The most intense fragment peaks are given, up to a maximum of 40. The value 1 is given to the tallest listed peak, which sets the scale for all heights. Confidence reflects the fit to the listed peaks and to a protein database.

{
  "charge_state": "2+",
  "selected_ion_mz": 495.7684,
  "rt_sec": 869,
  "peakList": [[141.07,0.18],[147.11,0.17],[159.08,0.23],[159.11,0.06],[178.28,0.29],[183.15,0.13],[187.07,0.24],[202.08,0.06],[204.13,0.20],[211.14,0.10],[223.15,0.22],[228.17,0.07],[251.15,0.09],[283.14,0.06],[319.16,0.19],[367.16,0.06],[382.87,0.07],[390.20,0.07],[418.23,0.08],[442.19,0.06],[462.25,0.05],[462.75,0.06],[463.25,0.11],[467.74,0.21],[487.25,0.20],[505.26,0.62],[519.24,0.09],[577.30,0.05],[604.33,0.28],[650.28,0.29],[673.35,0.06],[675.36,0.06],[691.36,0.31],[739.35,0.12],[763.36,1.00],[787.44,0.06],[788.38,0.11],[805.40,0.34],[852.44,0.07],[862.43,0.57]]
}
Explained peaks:
| m/z | ion |
|---|---|
| 147.11 | y(1) |
| 390.20 | y(3) |
| 519.24 | y(4) |
| 650.28 | y(5) |
| 763.36 | y(6) |
| 862.43 | y(7) |
| 228.17 | b(2) |
| 211.14 | b(2)-17 |
| 487.25 | parent-17^2 |
Top candidate: KVLMENEK, 0.99
Modified residues: none; Elemental formula: C42H75N11O14S; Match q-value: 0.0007; Measured neutral mass: 989.522 Da
Looks chimeric with: GENSVSVDGK (2+, m/z 496.24): b(2) 187.07, y(2) 204.13, y(3) 319.16, y(4) 418.23, y(5) 505.26, y(6) 604.33, y(7) 691.36, y(8) 805.40

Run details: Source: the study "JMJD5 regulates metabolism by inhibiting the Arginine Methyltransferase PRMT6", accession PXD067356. The study covers Homo sapiens and Mus musculus. Recorded for this sample: genotype: JMJD5 catalytically dead mutant. Enzymatic digestion was performed using trypsin. Acquisition: HCD on Orbitrap Fusion Lumos.